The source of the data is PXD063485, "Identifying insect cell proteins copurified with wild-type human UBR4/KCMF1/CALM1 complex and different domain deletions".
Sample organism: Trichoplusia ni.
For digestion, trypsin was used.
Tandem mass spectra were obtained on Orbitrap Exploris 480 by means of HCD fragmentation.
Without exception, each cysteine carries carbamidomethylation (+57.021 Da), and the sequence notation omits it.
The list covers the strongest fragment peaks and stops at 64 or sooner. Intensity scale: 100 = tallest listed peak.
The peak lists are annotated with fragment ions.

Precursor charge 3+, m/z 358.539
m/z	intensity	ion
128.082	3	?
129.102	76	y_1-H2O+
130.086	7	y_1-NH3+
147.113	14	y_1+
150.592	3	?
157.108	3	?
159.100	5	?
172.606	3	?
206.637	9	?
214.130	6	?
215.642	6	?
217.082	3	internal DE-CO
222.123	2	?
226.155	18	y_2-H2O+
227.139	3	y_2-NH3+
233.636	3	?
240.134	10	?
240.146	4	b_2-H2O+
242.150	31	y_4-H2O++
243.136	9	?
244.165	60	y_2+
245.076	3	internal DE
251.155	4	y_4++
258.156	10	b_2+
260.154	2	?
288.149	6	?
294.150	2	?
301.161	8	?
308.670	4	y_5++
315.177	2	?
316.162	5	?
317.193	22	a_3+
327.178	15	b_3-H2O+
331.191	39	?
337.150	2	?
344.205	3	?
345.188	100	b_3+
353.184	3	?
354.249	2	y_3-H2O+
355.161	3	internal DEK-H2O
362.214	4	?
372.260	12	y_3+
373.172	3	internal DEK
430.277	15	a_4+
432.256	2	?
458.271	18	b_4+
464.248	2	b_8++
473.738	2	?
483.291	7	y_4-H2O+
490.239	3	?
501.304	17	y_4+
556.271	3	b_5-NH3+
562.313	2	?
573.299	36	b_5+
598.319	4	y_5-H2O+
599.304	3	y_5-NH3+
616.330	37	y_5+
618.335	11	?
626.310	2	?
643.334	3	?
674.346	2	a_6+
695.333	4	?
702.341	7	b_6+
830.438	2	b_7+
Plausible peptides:
  RTSIDEKPK [90%]
Chemical formula: C45H80N14O16; Backbone bonds with an ion: 7 of 8; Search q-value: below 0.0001; From protein: Pre-mRNA-processing factor 39 isoform X1 (LOC113504863, A0A7E5WSK8); Protein positions: 381-389; Measured neutral mass: 1072.595 Da